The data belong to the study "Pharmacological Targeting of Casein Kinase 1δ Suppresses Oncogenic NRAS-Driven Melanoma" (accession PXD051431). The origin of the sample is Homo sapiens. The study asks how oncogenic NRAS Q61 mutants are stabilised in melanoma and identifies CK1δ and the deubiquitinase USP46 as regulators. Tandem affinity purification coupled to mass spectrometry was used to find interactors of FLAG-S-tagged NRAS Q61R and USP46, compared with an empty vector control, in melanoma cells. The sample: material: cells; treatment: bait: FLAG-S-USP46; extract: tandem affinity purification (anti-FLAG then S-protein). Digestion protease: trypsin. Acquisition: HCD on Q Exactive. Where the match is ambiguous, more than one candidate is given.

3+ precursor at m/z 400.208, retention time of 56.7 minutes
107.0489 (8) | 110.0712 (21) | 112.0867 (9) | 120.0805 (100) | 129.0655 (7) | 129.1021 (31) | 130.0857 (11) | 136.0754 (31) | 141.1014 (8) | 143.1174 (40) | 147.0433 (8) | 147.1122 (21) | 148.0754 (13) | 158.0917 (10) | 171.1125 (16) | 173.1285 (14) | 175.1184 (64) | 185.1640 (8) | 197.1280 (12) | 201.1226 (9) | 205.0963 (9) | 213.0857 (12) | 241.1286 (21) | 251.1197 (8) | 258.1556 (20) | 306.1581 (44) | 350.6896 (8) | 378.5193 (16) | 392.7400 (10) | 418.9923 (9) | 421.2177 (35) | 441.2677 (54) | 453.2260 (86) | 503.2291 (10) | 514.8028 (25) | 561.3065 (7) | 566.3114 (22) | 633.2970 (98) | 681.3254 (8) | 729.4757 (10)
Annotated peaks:
| m/z | ion |
|---|---|
| 175.1184 | y1+ +R |
| 306.1581 | y2+ +M |
| 453.2260 | y3+ +F |
| 566.3114 | y4+ +I |
| 258.1556 | b2+ +TR |
| 421.2177 | b3+ +Y |
| 633.2970 | b5+ +PD |
| 158.0917 | y1-NH3+ |
| 241.1286 | b2-NH3+ |
| 213.0857 | int PD |
| 112.0867 | imm(R-NH3) |
| 120.0805 | imm(F) |
| 136.0754 | imm(Y) |
Best match: TRYPDIFMR (0.99)
Chemical formula: C54H83N15O14S
Backbone bonds with an ion: 6 of 8
Residues whose order the peaks leave open: T1-R2, P4-D5